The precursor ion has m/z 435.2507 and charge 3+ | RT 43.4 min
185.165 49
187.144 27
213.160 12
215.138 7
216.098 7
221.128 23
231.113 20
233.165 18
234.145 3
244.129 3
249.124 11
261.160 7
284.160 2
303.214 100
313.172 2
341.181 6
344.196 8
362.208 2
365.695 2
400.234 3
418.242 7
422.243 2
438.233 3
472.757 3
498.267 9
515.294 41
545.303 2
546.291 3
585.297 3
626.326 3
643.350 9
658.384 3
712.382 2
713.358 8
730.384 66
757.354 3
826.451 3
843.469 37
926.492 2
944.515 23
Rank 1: VLFTLSQPDKR
P(correct): 99%
Molecular formula: C59H98N16O17 | Backbone bonds with an ion: 8 of 10 | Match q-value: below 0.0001 | Order taken from the database: V1-L2, K10-R11
Fragment matches: 303.214 -> y2; 730.384 -> y6; 185.165 -> a2; 515.294 -> y4; 843.469 -> y7; 187.144 -> internal TL-CO; 221.128 -> internal FT-CO; 944.515 -> y8; 231.113 -> internal FT-H2O; 233.165 -> internal LF-CO; 213.160 -> b2; 249.124 -> internal FT; 498.267 -> y4-NH3; 643.350 -> y5; 344.196 -> internal LFT-H2O; 713.358 -> y6-NH3; 261.160 -> internal LF; 216.098 -> internal SQ; 215.138 -> internal TL; 418.242 -> y3; 341.181 -> internal PDK; 400.234 -> y3-H2O; 244.129 -> internal DK; 626.326 -> y5-NH3; 546.291 -> y9(2+); 472.757 -> y8(2+); 365.695 -> y6(2+); 362.208 -> internal LFT; 313.172 -> y5-H2O(2+)

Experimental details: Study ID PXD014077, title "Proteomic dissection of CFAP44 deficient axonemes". The biological source of the sample is Leishmania mexicana MHOM/GT/2001/U1103. Experimental condition: strain: MHOM/GT/2001/U1103 Cas9 T7; material: flagellar skeletons (axonemes) of promastigotes; genotype: parental (Cas9 T7); extract: detergent- and salt-insoluble flagellar skeleton fraction. Protease used: trypsin. Run on Q Exactive, fragmented with HCD.